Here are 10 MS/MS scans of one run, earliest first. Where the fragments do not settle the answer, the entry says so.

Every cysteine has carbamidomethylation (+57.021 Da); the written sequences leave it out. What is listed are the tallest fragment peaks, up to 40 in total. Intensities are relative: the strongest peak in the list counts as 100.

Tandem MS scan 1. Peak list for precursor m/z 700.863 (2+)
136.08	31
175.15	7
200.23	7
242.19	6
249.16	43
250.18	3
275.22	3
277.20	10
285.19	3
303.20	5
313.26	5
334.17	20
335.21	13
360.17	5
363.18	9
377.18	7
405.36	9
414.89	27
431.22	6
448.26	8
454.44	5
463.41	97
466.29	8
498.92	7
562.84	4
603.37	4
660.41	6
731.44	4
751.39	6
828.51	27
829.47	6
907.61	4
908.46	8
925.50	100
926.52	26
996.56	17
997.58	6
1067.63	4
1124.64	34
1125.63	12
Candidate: YIGAAPPAGHGPHR, probability 0.99
Backbone bonds with an ion: 10 of 13
Peak labels:
175.15	y1
249.16	a2
277.20	b2
334.17	b3
377.18	a4
405.36	b4
414.89	y8 2+
448.26	a5 or y4-H2O
463.41	y9 2+
466.29	y4
498.92	y10 2+
562.84	y12 2+
603.37	y5
660.41	y6
731.44	y7
828.51	y8
829.47	y8 iso1
908.46	y9-NH3
925.50	y9
926.52	y9 iso1
996.56	y10
997.58	y10 iso1
1067.63	y11
1124.64	y12
1125.63	y12 iso1

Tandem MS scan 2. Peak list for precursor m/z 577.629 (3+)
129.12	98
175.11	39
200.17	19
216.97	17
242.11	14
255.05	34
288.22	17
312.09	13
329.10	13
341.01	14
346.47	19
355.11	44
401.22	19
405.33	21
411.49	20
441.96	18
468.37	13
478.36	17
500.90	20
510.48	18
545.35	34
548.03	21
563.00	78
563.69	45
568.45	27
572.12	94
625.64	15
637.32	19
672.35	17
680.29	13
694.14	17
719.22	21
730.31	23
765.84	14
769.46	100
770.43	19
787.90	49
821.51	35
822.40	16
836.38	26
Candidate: RHTREETPFFTGPR, probability 0.99
Backbone bonds with an ion: 8 of 13
Peak labels:
129.12	a1
175.11	y1
312.09	y3-NH3
329.10	y3
341.01	b5 2+
405.33	b6 2+
411.49	y7 2+
468.37	b11 3+
680.29	b5
719.22	y12 2+
730.31	b12 2+
787.90	y13 2+
821.51	y7
822.40	y7 iso1

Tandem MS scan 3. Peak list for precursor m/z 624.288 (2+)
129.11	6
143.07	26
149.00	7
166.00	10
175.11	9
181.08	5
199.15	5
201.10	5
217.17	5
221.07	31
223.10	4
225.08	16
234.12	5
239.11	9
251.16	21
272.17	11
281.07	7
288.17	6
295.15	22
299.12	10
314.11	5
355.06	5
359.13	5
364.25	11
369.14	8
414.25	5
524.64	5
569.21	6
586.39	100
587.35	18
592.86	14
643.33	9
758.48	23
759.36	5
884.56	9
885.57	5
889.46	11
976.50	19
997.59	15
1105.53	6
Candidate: AAESMGDPSNLR, probability 0.99
Backbone bonds with an ion: 8 of 11
Peak labels:
143.07	b2
175.11	y1
272.17	b3
288.17	y2
359.13	b4
586.39	y5
587.35	y5 iso1
758.48	y7
759.36	b8
889.46	y8
976.50	y9
1105.53	y10

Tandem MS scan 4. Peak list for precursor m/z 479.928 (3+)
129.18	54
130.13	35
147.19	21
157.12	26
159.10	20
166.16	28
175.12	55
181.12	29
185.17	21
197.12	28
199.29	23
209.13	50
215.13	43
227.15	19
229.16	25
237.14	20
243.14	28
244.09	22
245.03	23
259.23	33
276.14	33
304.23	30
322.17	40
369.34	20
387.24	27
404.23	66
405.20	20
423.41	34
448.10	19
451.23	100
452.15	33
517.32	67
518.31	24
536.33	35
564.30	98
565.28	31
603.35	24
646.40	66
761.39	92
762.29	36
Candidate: HALELIDEIQTR, probability 0.99
Backbone bonds with an ion: 10 of 11
Peak labels:
157.12	y1-H2O
175.12	y1
181.12	a2
209.13	b2
276.14	y2
304.23	b3-H2O
322.17	b3
387.24	y3-NH3
404.23	y3
405.20	y3 iso1
451.23	b4
452.15	b4 iso1
517.32	y4
518.31	y4 iso1
564.30	b5
565.28	b5 iso1
646.40	y5
761.39	y6
762.29	y6 iso1

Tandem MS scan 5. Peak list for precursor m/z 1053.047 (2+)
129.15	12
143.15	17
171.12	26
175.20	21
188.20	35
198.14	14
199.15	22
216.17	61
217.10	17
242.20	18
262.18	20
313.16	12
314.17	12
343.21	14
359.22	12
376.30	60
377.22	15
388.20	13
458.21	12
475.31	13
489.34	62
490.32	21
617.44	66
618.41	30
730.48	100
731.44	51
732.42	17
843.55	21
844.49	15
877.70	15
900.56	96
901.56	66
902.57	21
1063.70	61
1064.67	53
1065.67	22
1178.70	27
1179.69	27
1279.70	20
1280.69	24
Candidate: EVEEHQGPVEVLVANAGISK, probability 0.60
Peak labels:
129.15	y1-H2O
216.17	y2-H2O
458.21	y5-NH3
475.31	y5
617.44	b11 2+
1279.70	y13-NH3

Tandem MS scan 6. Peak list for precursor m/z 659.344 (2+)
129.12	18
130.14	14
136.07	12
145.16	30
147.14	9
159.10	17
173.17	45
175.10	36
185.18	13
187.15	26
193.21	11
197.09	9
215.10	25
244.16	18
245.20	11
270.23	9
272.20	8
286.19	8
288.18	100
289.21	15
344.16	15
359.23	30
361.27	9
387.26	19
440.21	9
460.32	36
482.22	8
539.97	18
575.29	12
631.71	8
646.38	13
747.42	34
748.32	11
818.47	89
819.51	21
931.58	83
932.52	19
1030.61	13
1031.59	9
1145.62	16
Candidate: TADVLATADVWR, probability 0.99
Backbone bonds with an ion: 10 of 11
Peak labels:
145.16	a2
159.10	W immonium
173.17	b2
175.10	y1
270.23	b3-H2O
288.18	b3
344.16	y2-NH3
359.23	a4
361.27	y2
387.26	b4
460.32	y3
482.22	b5-H2O
575.29	y4
646.38	y5
747.42	y6
748.32	y6 iso1
818.47	y7
819.51	y7 iso1
931.58	y8
932.52	y8 iso1
1030.61	y9
1031.59	y9 iso1
1145.62	y10

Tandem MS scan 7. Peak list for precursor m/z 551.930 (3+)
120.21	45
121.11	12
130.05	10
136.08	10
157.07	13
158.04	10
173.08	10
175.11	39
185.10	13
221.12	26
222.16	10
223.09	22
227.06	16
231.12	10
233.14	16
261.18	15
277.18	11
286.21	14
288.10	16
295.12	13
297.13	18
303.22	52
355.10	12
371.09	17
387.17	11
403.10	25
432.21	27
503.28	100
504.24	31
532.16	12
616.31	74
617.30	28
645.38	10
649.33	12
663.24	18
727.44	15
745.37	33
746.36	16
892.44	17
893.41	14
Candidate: IFDDGDVFEIAEQR, probability 0.99
Backbone bonds with an ion: 9 of 13
Peak labels:
120.21	F immonium
157.07	y1-H2O
175.11	y1
233.14	a2
261.18	b2
303.22	y2
432.21	y3
503.28	y4
504.24	y4 iso1
616.31	y5
617.30	y5 iso1
663.24	b6
745.37	y6
746.36	y6 iso1
892.44	y7

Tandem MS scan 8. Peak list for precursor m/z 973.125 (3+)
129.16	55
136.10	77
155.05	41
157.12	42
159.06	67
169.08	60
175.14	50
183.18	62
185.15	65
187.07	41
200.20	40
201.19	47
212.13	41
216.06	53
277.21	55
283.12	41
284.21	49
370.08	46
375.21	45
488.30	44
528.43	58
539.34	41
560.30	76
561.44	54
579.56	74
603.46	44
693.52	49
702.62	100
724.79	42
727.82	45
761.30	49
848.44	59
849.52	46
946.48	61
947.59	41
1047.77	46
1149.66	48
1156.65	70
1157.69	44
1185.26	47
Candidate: LYATNPEFGFFGVAPGTNWSSNPNAMK, probability 0.60
Peak labels:
129.16	y1-H2O
136.10	Y immonium
159.06	W immonium
277.21	b2
560.30	y5
702.62	y13 2+
761.30	y7
848.44	y8

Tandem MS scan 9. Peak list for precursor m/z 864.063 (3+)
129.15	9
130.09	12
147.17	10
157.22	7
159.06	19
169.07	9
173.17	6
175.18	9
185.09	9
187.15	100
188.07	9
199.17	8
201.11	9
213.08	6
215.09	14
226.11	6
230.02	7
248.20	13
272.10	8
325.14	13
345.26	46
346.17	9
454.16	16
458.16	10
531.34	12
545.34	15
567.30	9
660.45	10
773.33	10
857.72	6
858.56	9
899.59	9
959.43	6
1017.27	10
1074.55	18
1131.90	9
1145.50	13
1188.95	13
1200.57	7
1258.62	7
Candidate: TLNDDAFVRDWSEMFTMWPTK, probability 0.90
Backbone bonds with an ion: 6 of 20
Peak labels:
129.15	y1-H2O
130.09	y1-NH3
147.17	y1
159.06	W immonium
173.17	y3 2+
187.15	a2
215.09	b2
248.20	y2
345.26	y3
531.34	y4
1131.90	y18 2+
1188.95	y19 2+

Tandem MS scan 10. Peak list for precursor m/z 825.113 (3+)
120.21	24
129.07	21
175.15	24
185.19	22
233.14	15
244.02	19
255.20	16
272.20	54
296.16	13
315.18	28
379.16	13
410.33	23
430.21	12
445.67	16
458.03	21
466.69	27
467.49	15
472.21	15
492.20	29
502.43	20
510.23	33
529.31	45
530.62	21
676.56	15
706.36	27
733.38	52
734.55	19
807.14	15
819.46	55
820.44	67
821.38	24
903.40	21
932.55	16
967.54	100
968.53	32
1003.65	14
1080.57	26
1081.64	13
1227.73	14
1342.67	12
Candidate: SAHTLPVLLAGADFIFSGFGSIPR, probability 0.99
Backbone bonds with an ion: 17 of 23
Peak labels:
120.21	F immonium
175.15	y1
255.20	y2-NH3
272.20	y2
296.16	b3
379.16	b4-H2O
410.33	b8 2+
466.69	b9 2+
472.21	y4
492.20	b5-H2O
502.43	b10 2+
510.23	b5
529.31	y5
676.56	y6
706.36	b7
733.38	y7
734.55	y7 iso1
819.46	b8
820.44	y8
821.38	y8 iso1
932.55	b9
967.54	y9
968.53	y9 iso1
1003.65	b10
1080.57	y10
1081.64	y10 iso1
1227.73	y11
1342.67	y12

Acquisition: Sample organism: Mycolicibacterium smegmatis. The digesting enzyme was trypsin. Measured on Orbitrap Fusion. Expect fragment mass errors of up to 0.5 m/z.